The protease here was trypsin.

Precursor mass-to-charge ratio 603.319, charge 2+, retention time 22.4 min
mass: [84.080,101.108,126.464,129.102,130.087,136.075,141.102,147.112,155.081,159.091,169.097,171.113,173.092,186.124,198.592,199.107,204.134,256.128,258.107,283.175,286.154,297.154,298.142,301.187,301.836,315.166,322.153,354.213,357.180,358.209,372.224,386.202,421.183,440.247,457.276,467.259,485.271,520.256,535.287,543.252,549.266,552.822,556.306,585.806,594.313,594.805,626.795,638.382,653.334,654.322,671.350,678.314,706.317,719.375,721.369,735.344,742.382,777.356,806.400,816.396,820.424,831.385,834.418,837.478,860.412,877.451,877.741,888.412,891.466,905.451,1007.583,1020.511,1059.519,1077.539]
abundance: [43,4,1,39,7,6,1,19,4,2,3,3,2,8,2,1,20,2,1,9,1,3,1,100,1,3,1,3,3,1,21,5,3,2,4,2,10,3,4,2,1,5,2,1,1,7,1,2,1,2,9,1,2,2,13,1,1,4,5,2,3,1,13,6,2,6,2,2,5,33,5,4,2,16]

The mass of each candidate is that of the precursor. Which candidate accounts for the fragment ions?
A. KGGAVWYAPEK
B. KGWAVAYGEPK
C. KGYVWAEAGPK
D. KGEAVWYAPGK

D = KGEAVWYAPGK. A count of matched b and y ions gives 5 for A, 6 for B, 9 for C and 17 for D.

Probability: 0.99
Interpreted peaks: 301.187 (y3) | 84.080 (imm K-NH3) | 129.102 (y1-H2O) | 905.451 (b8) | 372.224 (y4) | 204.134 (y2) | 147.112 (y1) | 1077.539 (y10) | 721.369 (y6) | 834.418 (b7) | 485.271 (b5) | 283.175 (y3-H2O) | 671.350 (b6) | 186.124 (b2) | 594.805 (p-NH3++) | 130.087 (y1-NH3) | 136.075 (imm Y) | 877.451 (a8) | 386.202 (b4) | 891.466 (y8) | 155.081 (internal PG) | 457.276 (a5) | 535.287 (y5) | 1020.511 (y9) | 101.108 (a1) | 297.154 (b3-H2O) | 520.256 (internal AVWY) | 315.166 (b3) | 421.183 (internal WYA) | 354.213 (y4-H2O) | 171.113 (internal AV) | 169.097 (b2-NH3) | 816.396 (b7-H2O) | 159.091 (imm W) | 654.322 (b6-NH3) | 467.259 (b5-H2O) | 1059.519 (b10) | 258.107 (internal GEA) | 653.334 (b6-H2O) | 594.313 (p-H2O++) | 358.209 (a4) | 286.154 (internal VW) | 298.142 (b3-NH3)
Probable co-eluting peptide: TPGLAQYSIKK, charge 2, m/z 603.35; its peaks: 199.107 (b2) | 256.128 (b3) | 440.247 (b5) | 638.382 (y5) | 837.478 (y7) | 1007.583 (y9)